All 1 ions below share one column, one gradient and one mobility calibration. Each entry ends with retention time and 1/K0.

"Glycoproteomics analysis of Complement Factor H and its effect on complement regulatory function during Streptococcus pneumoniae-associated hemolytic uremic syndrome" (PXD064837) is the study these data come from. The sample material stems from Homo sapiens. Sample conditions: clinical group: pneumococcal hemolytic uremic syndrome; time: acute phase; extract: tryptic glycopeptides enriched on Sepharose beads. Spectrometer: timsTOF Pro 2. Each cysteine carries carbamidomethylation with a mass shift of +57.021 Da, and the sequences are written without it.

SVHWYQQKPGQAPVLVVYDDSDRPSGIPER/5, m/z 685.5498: 13.6 min, 1/K0 0.982